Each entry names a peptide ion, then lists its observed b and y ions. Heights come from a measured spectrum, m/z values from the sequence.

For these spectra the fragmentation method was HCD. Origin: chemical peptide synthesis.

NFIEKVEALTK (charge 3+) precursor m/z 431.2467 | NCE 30
147.1128 410 "y1", 248.1605 890 "y2"
316.6738 30 "b5^2+", 330.7000 20 "y6^2+"
361.2445 320 "y3", 394.7475 20 "y7^2+"
432.2816 720 "y4", 459.2687 100 "y8^2+"
515.8108 100 "y9^2+", 561.3243 1000 "y5"
589.3450 170 "y10^2+", 632.3402 80 "b5"
660.3926 830 "y6", 731.4086 40 "b6"
788.4876 80 "y7", 917.5302 120 "y8"

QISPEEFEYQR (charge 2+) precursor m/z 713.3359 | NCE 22
175.1190 60 "y1", 242.1499 470 "b2"
303.1775 70 "y2", 329.1819 260 "b3"
466.2408 140 "y3", 549.2485 1000 "y8^2+"
592.7646 540 "y9^2+", 595.2834 150 "y4"
684.3199 10 "b6", 742.3519 280 "y5"
871.3945 130 "y6", 1000.4371 40 "y7"
1097.4899 450 "y8", 1184.5219 540 "y9"

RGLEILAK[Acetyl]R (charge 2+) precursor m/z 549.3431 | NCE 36
175.1190 1000 "y1", 345.2245 90 "y2"
416.2616 90 "y3", 456.2565 400 "b4"
529.3456 270 "y4", 569.3406 370 "b5"
642.4297 470 "y5", 682.4246 420 "b6"
753.4617 880 "b7", 771.4723 350 "y6"
884.5564 200 "y7", 923.5673 420 "b8"
941.5778 750 "y8"

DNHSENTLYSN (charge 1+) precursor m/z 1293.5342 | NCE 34
133.0608 10 "y1", 220.0928 31 "y2"
367.1360 1000 "b3", 383.1561 52 "y3"
454.1681 677 "b4", 583.2107 615 "b5"
697.2536 635 "b6", 798.3013 677 "b7"
911.3854 469 "b8", 927.4054 21 "y8"
1064.4644 73 "y9", 1074.4487 260 "b9"
1161.4807 73 "b10", 1178.5072 21 "y10"

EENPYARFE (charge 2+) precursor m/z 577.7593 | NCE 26
259.0925 160 "b2", 295.1288 50 "y2"
373.1354 90 "b3", 391.6952 530 "y6^2+"
448.7167 270 "y7^2+", 451.2299 180 "y3"
522.2671 290 "y4", 685.3304 170 "y5"
782.3832 1000 "y6", 896.4261 340 "y7"

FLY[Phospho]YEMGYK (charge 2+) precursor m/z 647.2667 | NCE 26
147.1128 80 "y1", 261.1598 240 "b2"
310.1761 30 "y2", 367.1976 90 "y3"
498.2381 90 "y4", 504.1894 150 "b3"
573.7325 360 "y8^2+", 627.2807 60 "y5"
790.3440 190 "y6", 796.2953 30 "b5"
984.3573 20 "b7", 1033.3737 1000 "y7"
1146.4578 150 "y8"

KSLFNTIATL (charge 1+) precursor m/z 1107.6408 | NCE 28
329.2183 50 "b3", 476.2867 60 "b4"
590.3297 130 "b5", 691.3774 320 "b6"
804.4614 1000 "b7", 875.4985 760 "b8"
976.5462 470 "b9"